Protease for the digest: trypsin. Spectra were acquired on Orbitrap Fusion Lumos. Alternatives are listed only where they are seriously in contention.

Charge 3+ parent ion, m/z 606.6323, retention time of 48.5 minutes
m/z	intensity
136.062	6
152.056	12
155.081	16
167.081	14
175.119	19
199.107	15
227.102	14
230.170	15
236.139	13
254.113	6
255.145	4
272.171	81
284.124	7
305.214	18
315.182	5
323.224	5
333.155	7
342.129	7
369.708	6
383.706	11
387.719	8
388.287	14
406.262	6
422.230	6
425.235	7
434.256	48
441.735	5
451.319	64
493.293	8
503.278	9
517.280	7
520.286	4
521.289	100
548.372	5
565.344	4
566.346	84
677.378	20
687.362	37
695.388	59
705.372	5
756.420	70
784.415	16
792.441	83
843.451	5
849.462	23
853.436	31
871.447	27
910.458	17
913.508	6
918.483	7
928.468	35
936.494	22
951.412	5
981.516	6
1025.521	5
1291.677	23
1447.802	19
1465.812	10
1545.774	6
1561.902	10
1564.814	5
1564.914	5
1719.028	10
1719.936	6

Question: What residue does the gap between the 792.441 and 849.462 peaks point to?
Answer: A gap of 57.021 fits glycine (G), residue mass 57.021.

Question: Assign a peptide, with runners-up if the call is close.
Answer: (tmtpro)-ESPS(ph)PSGPEDK(tmtpro)
How sure: 98%

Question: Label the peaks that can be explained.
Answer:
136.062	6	?
152.056	12	?
155.081	16	int(GP)
167.081	14	?
175.119	19	?
199.107	15	int(PE-CO)
227.102	14	int(PE)
230.170	15	?
236.139	13	?
254.113	6	?
255.145	4	?
272.171	81	?
284.124	7	int(GPE)
305.214	18	intact tag
315.182	5	?
323.224	5	?
333.155	7	?
342.129	7	int(PED)
369.708	6	?
383.706	11	?
387.719	8	y4-H2O++
388.287	14	?
406.262	6	a1
422.230	6	?
425.235	7	y5++
434.256	48	b1
441.735	5	?
451.319	64	y1
493.293	8	a2
503.278	9	b2-H2O
517.280	7	y7++
520.286	4	?
521.289	100	b2
548.372	5	?
565.344	4	?
566.346	84	y2
677.378	20	y3-H2O
687.362	37	b4-H3PO4
695.388	59	y3
705.372	5	?
756.420	70	?
784.415	16	b5-H3PO4
792.441	83	y4
843.451	5	?
849.462	23	y5
853.436	31	?
871.447	27	b6-H3PO4
910.458	17	?
913.508	6	?
918.483	7	y6-H2O
928.468	35	b7-H3PO4
936.494	22	y6
951.412	5	b6-H2O
981.516	6	?
1025.521	5	b8-H3PO4
1291.677	23	?
1447.802	19	?
1465.812	10	?
1545.774	6	?
1561.902	10	?
1564.814	5	?
1564.914	5	?
1719.028	10	?
1719.936	6	?

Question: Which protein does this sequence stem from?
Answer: MAP7 domain-containing protein 1 (Map7d1, A2AJI0), residues 516 to 526.

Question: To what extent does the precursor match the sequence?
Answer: Against the calculated m/z of 606.6320, the error is +0.5 ppm.

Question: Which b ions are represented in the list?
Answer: b1 and b2.